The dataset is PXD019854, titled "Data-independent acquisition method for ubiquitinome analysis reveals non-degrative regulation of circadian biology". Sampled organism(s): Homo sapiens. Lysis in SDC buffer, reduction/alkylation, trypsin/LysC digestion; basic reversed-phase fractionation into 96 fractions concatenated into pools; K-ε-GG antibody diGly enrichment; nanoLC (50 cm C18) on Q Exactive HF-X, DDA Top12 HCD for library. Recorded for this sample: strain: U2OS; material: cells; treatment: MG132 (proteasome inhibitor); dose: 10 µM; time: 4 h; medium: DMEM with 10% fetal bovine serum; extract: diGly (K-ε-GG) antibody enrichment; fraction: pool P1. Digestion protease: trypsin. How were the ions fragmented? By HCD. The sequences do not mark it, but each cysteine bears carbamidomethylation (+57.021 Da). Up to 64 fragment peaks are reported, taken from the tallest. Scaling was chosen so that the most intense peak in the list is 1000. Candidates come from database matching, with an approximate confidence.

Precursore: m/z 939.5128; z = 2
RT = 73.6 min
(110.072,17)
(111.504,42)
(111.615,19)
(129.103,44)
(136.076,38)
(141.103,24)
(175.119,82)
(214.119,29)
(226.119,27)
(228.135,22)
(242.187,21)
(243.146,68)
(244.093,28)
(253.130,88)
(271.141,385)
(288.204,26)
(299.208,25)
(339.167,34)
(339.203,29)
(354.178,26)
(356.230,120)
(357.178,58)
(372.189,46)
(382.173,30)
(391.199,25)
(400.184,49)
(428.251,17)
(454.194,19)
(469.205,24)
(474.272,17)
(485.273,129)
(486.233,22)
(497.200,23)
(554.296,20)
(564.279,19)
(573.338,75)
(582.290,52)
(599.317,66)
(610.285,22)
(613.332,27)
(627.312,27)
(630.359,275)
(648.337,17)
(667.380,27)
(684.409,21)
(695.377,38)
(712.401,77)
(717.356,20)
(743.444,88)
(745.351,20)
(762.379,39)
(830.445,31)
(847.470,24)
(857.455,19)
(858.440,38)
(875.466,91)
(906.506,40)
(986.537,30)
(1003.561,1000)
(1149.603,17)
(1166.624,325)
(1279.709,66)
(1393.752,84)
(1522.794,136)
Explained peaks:
* 136.076 = imm Y
* 175.119 = y1
* 228.135 = internal NL
* 244.093 = internal EN
* 288.204 = y2
* 339.167 = internal ENL-H2O
* 339.203 = b2-NH3
* 354.178 = internal K[GG]E-H2O
* 356.230 = b2
* 357.178 = internal ENL
* 372.189 = internal K[GG]E
* 391.199 = internal NLY
* 485.273 = b3
* 486.233 = internal K[GG]EN
* 573.338 = y5
* 582.290 = b4-NH3
* 599.317 = b4
* 613.332 = y6-NH3
* 630.359 = y6
* 684.409 = a5
* 695.377 = b5-NH3
* 712.401 = b5
* 743.444 = y7
* 847.470 = a6
* 857.455 = b6-H2O
* 858.440 = b6-NH3
* 875.466 = b6
* 906.506 = y8
* 986.537 = y9-NH3
* 1003.561 = y9
* 1149.603 = y10-NH3
* 1166.624 = y10
* 1279.709 = y11
* 1393.752 = y12
* 1522.794 = y13
Possible peptides:
  LK[GG]ENLYPYLGPSTLR (99%)
Elemental formula: C86H136N22O25
Cleavages seen: 11 of 14
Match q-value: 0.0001
From protein: Vacuolar protein sorting-associated protein 45 (VPS45, Q9NRW7)
Organism: Homo sapiens
Order not shown by the fragments: L1-K2, P11-T13